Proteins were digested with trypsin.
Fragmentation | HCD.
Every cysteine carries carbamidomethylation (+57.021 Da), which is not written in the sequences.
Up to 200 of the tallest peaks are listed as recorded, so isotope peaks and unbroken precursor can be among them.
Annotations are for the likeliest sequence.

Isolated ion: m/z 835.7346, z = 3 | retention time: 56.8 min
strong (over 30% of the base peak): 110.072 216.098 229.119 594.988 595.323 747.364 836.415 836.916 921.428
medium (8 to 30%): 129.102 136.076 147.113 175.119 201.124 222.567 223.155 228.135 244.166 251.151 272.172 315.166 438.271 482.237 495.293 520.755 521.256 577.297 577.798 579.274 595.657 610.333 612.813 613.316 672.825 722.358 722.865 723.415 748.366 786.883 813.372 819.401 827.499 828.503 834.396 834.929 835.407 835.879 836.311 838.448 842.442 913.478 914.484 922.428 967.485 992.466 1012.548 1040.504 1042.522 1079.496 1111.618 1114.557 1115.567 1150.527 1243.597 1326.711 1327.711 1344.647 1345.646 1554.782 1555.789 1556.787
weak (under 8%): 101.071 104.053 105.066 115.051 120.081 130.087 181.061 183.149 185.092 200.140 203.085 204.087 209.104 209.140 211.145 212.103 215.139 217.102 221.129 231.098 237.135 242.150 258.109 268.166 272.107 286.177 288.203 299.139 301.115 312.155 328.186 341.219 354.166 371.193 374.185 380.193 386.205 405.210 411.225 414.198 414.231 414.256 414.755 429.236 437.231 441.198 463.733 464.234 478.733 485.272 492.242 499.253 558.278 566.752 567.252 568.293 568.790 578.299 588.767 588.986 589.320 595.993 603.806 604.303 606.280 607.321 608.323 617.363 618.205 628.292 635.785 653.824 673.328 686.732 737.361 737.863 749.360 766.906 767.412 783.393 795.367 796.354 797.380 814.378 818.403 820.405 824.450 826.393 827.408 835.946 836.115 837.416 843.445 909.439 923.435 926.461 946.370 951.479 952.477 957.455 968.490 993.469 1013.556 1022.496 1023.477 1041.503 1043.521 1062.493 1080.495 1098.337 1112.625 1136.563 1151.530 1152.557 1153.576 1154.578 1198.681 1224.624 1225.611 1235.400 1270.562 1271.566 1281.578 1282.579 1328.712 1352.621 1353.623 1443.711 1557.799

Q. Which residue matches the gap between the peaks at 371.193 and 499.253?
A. The spacing of 128.060 matches glutamine (Q), whose residue mass is 128.059.

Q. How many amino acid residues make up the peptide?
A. The peptide is 26 residues long.

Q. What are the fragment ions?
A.
m/z 101.071: a1
m/z 104.053: M immonium
m/z 129.102: y1-H2O
m/z 130.087: y1-NH3
m/z 147.113: y1
m/z 258.109: b2
m/z 341.219: INI internal
m/z 354.166: b3-NH3
m/z 371.193: b3
m/z 374.185: y9++
m/z 405.210: y5
m/z 492.242: y6
m/z 499.253: b4
m/z 579.274: y7
m/z 628.292: b5
m/z 747.364: y9
m/z 748.366: y9 isotope
m/z 795.367: b7-H2O
m/z 796.354: b7-NH3
m/z 813.372: b7
m/z 814.378: b7 isotope
m/z 909.439: b8-NH3
m/z 921.428: y11
m/z 922.428: y11 isotope
m/z 923.435: y11 2nd isotope
m/z 926.461: b8
m/z 992.466: y12
m/z 993.469: y12 isotope
m/z 1022.496: b9-H2O
m/z 1023.477: b9-NH3
m/z 1040.504: b9
m/z 1041.503: b9 isotope
m/z 1079.496: y13
m/z 1080.495: y13 isotope
m/z 1136.563: b10-NH3
m/z 1150.527: y14
m/z 1151.530: y14 isotope
m/z 1153.576: b10
m/z 1154.578: b10 isotope
m/z 1224.624: b11
m/z 1281.578: y15
m/z 1282.579: y15 isotope
m/z 1352.621: y16
m/z 1353.623: y16 isotope

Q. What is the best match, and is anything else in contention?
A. QEIQEGQINIAMASASSPASSGGSGK
Conf.: almost certain

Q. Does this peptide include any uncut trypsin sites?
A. No site was missed.

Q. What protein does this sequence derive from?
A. BRCA1-associated protein (BRAP, Q7Z569), residues 555 to 580.

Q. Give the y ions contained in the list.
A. y1, y5, y6, y7, y9, y11, y12, y13, y14, y15 and y16.